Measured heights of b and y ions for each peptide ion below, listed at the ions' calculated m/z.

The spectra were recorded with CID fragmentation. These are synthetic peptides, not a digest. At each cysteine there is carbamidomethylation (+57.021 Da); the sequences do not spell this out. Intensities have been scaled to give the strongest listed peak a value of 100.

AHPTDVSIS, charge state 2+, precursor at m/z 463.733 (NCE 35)
204.106 2 b4²⁺
209.103 2 b2
219.134 8 y2
261.619 1 b5²⁺
306.156 3 b3
306.166 3 y3
311.153 1 b6²⁺
354.669 2 b7²⁺
405.234 1 y4
407.204 1 b4
411.211 100 b8²⁺
428.214 1 y8²⁺
520.261 1 y5
522.231 2 b5
621.299 8 b6
621.309 8 y6
708.331 26 b7
718.362 2 y7
821.415 26 b8

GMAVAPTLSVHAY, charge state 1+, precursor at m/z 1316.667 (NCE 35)
390.177 3 y3
430.212 1 b5
489.246 1 y4
527.265 5 b6
576.278 6 y5
628.312 1 b7
689.362 4 y6
741.396 4 b8
790.409 1 y7
828.428 4 b9
887.462 39 y8
927.497 7 b10
958.499 20 y9
1057.568 5 y10
1064.556 57 b11
1128.605 8 y11
1135.593 100 b12
1259.645 1 y12

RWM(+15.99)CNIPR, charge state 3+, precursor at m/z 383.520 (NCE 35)
136.589 3 y2²⁺
172.097 1 b2²⁺
175.119 11 y1
193.132 2 y3²⁺
245.615 47 b3²⁺
250.153 2 y4²⁺
272.172 100 y2
325.631 15 b4²⁺
330.168 10 y5²⁺
343.188 15 b2
385.256 1 y3
403.686 4 y6²⁺
439.194 58 b6²⁺
487.720 2 b7²⁺
490.223 27 b3
499.299 16 y4
650.254 2 b4
659.329 5 y5
764.297 15 b5
877.381 2 b6

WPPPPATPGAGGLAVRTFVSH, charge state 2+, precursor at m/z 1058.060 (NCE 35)
342.177 1 y3
381.192 1 b3
478.245 1 b4
489.246 1 y4
543.806 1 y10²⁺
572.317 1 y11²⁺
590.293 1 y5
607.836 1 y12²⁺
636.346 1 y13²⁺
646.335 1 b6
684.873 1 y14²⁺
735.397 1 y15²⁺
746.394 1 y6
747.382 1 b7
819.442 3 y17²⁺
844.435 1 b8
845.463 1 y7
867.968 8 y18²⁺
887.475 1 b18²⁺
901.457 1 b9
916.494 100 y19²⁺
916.500 100 y8
937.010 2 b19²⁺
965.021 20 y20²⁺
972.494 1 b10
980.526 3 b20²⁺
1029.515 3 b11
1029.584 3 y9
1086.537 1 b12
1086.605 1 y10
1143.627 1 y11
1199.621 1 b13
1214.664 1 y12
1270.658 1 b14
1271.686 1 y13
1368.738 6 y14
1369.726 3 b15
1469.786 1 y15
1525.827 1 b16
1540.823 1 y16
1626.875 1 b17
1637.876 2 y17
1734.929 4 y18
1773.943 1 b18
1831.981 10 y19
1873.012 1 b19
1929.034 1 y20
1960.044 1 b20

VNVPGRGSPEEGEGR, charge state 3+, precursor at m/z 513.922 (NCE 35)
175.119 1 y1
214.119 14 b2
232.140 1 y2
274.127 1 y5²⁺
312.185 1 b6²⁺
313.187 10 b3
340.696 1 b7²⁺
361.183 1 y3
384.212 1 b8²⁺
387.175 4 y7²⁺
410.240 2 b4
418.204 2 y4
432.738 1 b9²⁺
459.202 1 y9²⁺
467.261 1 b5
497.259 1 b10²⁺
547.247 1 y5
561.781 2 b11²⁺
565.763 3 y11²⁺
590.291 1 b12²⁺
614.289 100 y12²⁺
623.362 1 b6
654.813 1 b13²⁺
663.823 32 y13²⁺
676.290 1 y6
680.384 1 b7
683.323 1 b14²⁺
720.845 6 y14²⁺
767.416 2 b8
773.342 2 y7
864.469 1 b9
993.511 1 b10
1073.497 1 y10
1122.554 1 b11

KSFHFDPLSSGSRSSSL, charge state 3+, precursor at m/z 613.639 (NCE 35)
182.105 1 b3²⁺
216.134 1 b2
219.134 4 y2
250.634 1 b4²⁺
275.153 1 y5²⁺
306.166 1 y3
318.669 1 y6²⁺
324.169 2 b5²⁺
347.180 2 y7²⁺
363.203 1 b3
381.682 20 b6²⁺
390.696 8 y8²⁺
393.198 6 y4
430.208 8 b7²⁺
434.212 14 y9²⁺
486.751 100 b8²⁺
490.754 2 y10²⁺
500.262 13 b4
530.267 69 b9²⁺
539.280 56 y11²⁺
549.299 9 y5
573.783 47 b10²⁺
602.293 54 b11²⁺
636.331 20 y6
645.809 7 b12²⁺
647.330 6 b5
670.328 8 y13²⁺
693.353 57 y7
723.860 18 b13²⁺
738.857 4 y14²⁺
762.357 65 b6
767.376 9 b14²⁺
780.385 57 y8
810.892 35 b15²⁺
812.392 5 y15²⁺
854.408 54 b16²⁺
855.908 39 y16²⁺
859.410 4 b7
867.417 97 y9
972.494 21 b8
980.501 3 y10
1059.526 8 b9
1077.553 11 y11
1146.558 1 b10
1192.580 2 y12
1203.579 1 b11
1339.649 1 y13
1476.708 1 y14

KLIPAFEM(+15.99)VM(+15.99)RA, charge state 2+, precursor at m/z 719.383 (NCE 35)
242.186 2 b2
246.156 1 y2
355.270 31 b3
393.191 2 y3
400.239 1 b7²⁺
452.323 1 b4
458.207 1 y7²⁺
492.260 1 y4
523.291 2 b9²⁺
523.360 2 b5
542.252 21 y9²⁺
596.809 1 b10²⁺
598.794 17 y10²⁺
639.295 4 y5
655.336 15 y11²⁺
670.429 4 b6
674.859 11 b11²⁺
768.338 3 y6
799.471 3 b7
915.406 5 y7
946.507 1 b8
986.443 3 y8
1045.575 1 b9
1083.496 100 y9
1192.610 1 b10
1196.580 7 y10
1309.664 5 y11

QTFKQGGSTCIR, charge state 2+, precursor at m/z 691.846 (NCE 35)
230.114 9 b2
288.203 11 y2
347.171 4 y6²⁺
375.682 1 y7²⁺
377.182 12 b3
439.711 4 y8²⁺
448.234 23 y3
468.233 14 b9²⁺
503.759 16 y9²⁺
505.277 13 b4
549.281 18 y4
577.293 66 y10²⁺
604.790 40 b11²⁺
627.817 44 y11²⁺
693.335 1 y6
747.378 2 b7
750.356 98 y7
834.410 8 b8
878.415 100 y8
935.458 14 b9
1006.510 28 y9
1095.489 2 b10
1153.578 19 y10
1208.573 15 b11
1254.626 14 y11

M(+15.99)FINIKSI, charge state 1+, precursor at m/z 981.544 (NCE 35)
295.111 4 b2
347.229 5 y3
408.195 18 b3
460.313 5 y4
522.238 31 b4
574.356 11 y5
635.322 100 b5
687.440 6 y6
763.417 10 b6
834.508 1 y7
850.449 43 b7